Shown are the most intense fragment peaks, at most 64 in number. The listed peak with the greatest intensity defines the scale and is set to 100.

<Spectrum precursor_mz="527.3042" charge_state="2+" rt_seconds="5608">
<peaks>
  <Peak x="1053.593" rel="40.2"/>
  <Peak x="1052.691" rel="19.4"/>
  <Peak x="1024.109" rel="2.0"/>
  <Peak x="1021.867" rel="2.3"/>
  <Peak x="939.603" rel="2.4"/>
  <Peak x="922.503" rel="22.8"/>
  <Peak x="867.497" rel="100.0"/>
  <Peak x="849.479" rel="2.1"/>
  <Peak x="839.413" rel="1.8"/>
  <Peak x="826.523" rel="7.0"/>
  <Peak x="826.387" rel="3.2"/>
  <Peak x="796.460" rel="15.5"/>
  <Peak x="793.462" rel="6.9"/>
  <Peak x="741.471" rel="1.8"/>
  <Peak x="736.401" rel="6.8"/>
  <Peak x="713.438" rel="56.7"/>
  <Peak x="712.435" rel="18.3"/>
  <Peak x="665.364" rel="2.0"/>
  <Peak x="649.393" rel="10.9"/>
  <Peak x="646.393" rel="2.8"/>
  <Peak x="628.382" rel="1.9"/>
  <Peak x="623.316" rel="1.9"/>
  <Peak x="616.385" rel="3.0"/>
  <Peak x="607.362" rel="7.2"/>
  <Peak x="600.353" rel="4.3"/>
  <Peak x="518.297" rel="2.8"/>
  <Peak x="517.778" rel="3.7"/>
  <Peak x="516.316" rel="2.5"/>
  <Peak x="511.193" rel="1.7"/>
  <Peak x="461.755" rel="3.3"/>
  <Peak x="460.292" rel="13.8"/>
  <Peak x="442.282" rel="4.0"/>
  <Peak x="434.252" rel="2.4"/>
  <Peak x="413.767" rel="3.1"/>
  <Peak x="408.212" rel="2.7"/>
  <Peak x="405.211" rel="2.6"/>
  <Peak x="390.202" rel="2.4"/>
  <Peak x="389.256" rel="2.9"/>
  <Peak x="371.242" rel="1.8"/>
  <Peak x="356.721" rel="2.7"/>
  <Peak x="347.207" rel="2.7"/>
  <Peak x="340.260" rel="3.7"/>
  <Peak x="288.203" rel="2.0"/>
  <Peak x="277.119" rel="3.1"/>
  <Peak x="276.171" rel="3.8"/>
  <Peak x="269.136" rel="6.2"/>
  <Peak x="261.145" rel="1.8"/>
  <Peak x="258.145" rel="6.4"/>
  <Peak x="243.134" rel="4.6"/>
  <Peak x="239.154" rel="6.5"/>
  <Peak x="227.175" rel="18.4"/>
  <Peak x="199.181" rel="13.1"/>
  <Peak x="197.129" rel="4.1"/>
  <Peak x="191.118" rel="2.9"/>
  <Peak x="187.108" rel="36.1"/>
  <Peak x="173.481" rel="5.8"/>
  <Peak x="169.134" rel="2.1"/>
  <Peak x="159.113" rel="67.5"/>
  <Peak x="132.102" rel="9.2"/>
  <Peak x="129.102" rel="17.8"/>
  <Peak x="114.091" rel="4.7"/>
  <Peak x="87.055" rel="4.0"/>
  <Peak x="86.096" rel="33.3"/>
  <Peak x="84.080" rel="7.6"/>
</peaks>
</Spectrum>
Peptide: SVAFKIFEL, 0.99
Formula: C52H80N10O13
Calculated monoisotopic mass: 1052.5906 Da
Error: +3.0 ppm
Share of listed intensity explained: 63%
Bond coverage: 6 of 8
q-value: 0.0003
Protein match: Cleavage stimulation factor subunit 3 (CSTF3, Q12996)
Species: Homo sapiens
Order not shown by the fragments: S1-V2, K5-I6
Fragment matches: 132.102 (y1 +L); 261.145 (y2 +E); 408.212 (y3 +F); 649.393 (y5 +KI); 796.460 (y6 +F); 867.497 (y7 +A); 434.252 (y7 2+); 187.108 (b2 +SV); 258.145 (b3 +A); 405.211 (b4 +F); 646.393 (b6 +KI); 793.462 (b7 +F); 922.503 (b8 +E); 461.755 (b8 2+); 114.091 (y1-H2O); 243.134 (y2-H2O); 390.202 (y3-H2O); 849.479 (y7-H2O); 628.382 (b6-H2O); 159.113 (a2); 518.297 (precursor-H2O 2+); 1053.593 (precursor); 276.171 (int. FK); 277.119 (int. FE); 347.207 (int. AFK); 389.256 (int. FKI); 460.292 (int. AFKI); 84.080 (imm(K-NH3)); 86.096 (imm(L/I))

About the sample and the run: Sample origin: Homo sapiens. Sample details: run type: fraction series; strain: SK-N-MC expressing HLA-A*02:01; material: cells; health: Ewing sarcoma; treatment: untreated; extract: HLA class I peptides (bb7.2 immunoprecipitation); fraction: 3. The experiment did not involve protease digestion of the sample. Instrument | Orbitrap Fusion.